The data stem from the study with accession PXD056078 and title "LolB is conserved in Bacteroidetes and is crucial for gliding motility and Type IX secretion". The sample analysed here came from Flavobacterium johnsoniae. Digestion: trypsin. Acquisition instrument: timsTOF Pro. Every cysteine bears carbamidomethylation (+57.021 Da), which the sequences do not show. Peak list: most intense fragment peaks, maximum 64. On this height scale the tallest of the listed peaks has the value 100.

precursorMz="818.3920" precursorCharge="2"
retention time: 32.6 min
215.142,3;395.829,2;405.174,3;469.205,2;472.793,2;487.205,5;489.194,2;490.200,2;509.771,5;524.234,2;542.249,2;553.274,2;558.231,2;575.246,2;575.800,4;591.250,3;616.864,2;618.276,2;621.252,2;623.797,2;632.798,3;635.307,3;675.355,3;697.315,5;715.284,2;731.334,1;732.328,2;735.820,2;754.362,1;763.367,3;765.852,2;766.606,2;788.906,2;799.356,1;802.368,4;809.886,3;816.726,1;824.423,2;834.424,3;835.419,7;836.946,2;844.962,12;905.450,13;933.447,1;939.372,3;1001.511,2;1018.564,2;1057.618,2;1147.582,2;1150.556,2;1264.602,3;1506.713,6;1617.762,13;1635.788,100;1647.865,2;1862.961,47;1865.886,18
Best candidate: ELEDMIAAKEEAMR
Estimated confidence: very high, 99%
Modified residues: none
Error: +3.1 ppm
Bond coverage: 9 of 13
Source protein: Chemotaxis protein MotB (SAMN05444388_10823, A0A1M6PAU9)
Residues: 143-156
Taxon: Flavobacterium johnsoniae
Neutral mass: 1634.769 Da
Order taken from the database: E10-R14
Fragment assignments: {"215.142": "a2", "487.205": "b4", "509.771": "y9^2+", "623.797": "y11-18^2+", "632.798": "y11^2+", "697.315": "y12^2+", "731.334": "b6", "763.367": "y6", "802.368": "b7", "809.886": "precursor-17^2+", "834.424": "y7", "905.450": "y8", "1001.511": "b9", "1264.602": "y11", "1506.713": "y13"}